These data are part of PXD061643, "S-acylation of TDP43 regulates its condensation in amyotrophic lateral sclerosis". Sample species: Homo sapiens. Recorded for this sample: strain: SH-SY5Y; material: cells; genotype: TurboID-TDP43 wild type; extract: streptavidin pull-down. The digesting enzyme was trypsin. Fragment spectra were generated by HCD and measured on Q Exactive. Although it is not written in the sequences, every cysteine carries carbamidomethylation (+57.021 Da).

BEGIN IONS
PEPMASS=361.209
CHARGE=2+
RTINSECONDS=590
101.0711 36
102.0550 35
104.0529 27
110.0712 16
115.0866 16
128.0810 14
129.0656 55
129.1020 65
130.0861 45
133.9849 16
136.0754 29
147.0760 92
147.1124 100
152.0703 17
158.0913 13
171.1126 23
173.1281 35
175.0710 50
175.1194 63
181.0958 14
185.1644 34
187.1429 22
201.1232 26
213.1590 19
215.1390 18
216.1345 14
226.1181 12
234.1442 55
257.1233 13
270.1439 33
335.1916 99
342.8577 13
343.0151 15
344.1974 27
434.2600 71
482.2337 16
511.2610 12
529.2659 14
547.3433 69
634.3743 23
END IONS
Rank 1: SSLVTSK
Conf.: 99%
Chemical formula: C30H56N8O12; Monoisotopic mass: 720.4018 Da; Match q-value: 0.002; Observed mass: 720.403 Da; Order not shown by the fragments: none
Peak assignments:
y(1): 147.1124
y(2): 234.1442
y(3): 335.1916
y(4): 434.2600
y(5): 547.3433
y(6): 634.3743
b(2): 175.0710
y(1)-H2O: 129.1020
y(1)-NH3: 130.0861
y(2)-H2O: 216.1345
b(3)-H2O: 270.1439
a(2): 147.0760
internal SL-CO: 173.1281
internal LV-CO: 185.1644
internal SL: 201.1232
internal LV: 213.1590